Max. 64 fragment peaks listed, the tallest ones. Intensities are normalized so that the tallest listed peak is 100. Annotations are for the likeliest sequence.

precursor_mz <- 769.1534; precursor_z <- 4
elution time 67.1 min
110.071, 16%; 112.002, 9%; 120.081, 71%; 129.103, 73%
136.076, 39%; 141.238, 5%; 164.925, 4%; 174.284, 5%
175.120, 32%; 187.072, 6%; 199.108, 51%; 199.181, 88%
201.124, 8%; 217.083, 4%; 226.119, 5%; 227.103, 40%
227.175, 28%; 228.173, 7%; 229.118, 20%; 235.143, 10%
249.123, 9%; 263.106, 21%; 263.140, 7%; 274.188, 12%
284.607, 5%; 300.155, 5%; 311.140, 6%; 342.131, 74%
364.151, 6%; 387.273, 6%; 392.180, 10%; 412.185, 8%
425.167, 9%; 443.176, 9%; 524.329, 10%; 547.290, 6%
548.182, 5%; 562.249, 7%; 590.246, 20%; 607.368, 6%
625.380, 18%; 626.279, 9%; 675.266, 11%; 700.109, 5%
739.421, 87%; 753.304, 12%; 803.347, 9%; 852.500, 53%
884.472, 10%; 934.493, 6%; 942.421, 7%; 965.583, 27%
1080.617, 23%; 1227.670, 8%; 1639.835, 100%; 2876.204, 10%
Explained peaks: 175.120 [y(1) +R], 274.188 [y(2) +V], 387.273 [y(3) +I], 524.329 [y(4) +H], 625.380 [y(5) +T], 739.421 [y(6) +N], 852.500 [y(7) +I], 965.583 [y(8) +I], 1080.617 [y(9) +D], 1227.670 [y(10) +F], 1639.835 [y(14)], 547.290 [y(14)+++], 884.472 [y(15)++ +K], 227.175 [b(2) +IL], 607.368 [y(5)-H2O], 199.181 [a(2)], 187.072 [internal-DA], 199.108 [internal-PE-CO], 201.124 [internal-VE-CO], 217.083 [internal-DT], 227.103 [internal-PE], 228.173 [internal-VK], 229.118 [internal-VE], 235.143 [internal-YV-CO], 249.123 [internal-TF], 263.140 [internal-YV], 311.140 [internal-FY], 342.131 [internal-PED], 364.151 [internal-DTF], 392.180 [internal-YVE], 412.185 [internal-TFY], 443.176 [internal-PEDT], 590.246 [internal-PEDTF], 675.266 [internal-PEDAFD], 753.304 [internal-PEDTFY], 110.071 [imm. H], 120.081 [imm. F], 136.076 [imm. Y]
Best match: ILPEDTFYVEVKPEDAFDIINTHIVR
Conf.: 0.99
Runners-up: -
Formula: C142H217N33O43
Share of listed intensity explained: 83%

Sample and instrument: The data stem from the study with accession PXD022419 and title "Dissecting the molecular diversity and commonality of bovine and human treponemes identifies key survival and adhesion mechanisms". The sample: organism: Treponema pedis; material: cell pellet. The protein sample was treated with trypsin for digestion. Which instrument? Q Exactive.